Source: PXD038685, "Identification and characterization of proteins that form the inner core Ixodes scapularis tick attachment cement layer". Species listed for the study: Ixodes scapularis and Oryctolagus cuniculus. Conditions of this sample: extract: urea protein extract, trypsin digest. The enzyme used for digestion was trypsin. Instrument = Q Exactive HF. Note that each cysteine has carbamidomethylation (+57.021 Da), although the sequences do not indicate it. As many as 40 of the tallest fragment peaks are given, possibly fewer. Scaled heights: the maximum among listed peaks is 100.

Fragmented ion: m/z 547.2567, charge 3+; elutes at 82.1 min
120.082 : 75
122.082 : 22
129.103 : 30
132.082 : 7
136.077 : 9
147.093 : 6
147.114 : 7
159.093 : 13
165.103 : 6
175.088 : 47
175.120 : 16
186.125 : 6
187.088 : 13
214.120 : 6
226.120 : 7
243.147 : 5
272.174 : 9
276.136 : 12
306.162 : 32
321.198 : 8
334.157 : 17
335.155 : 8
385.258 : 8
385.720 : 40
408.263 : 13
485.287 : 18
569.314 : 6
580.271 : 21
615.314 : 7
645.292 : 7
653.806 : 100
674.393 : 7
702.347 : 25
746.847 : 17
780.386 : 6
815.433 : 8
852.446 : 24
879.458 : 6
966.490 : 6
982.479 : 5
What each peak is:
y1 +R	175.120
y4 +PNV	485.287
y4^2	243.147
y5^2 +R	321.198
y6^2 +E	385.720
y9^2 +CND	580.271
y10^2 +F	653.806
y11^2 +W	746.847
b2 +FW	334.157
y8-NH3	982.479
y10-NH3^2	645.292
a2	306.162
int NV-CO	186.125
int NV	214.120
imm. F	120.082
imm. W	159.093
First choice: FWFCNDERPNVR (confidence 99%)
Mods: only the fixed ones; Formula: C73H102N22O20S; Monoisotopic mass: 1638.7361 Da; Mass error: +7.4 ppm; Matched intensity: 56%; Backbone bonds with an ion: 7 of 11; Source protein: DNA-binding protein, putative (IscW_ISCW017350, B7P950); Position in protein: 104-115; Protein's organism: Ixodes scapularis; Order not shown by the fragments: C4-D6, P9-V11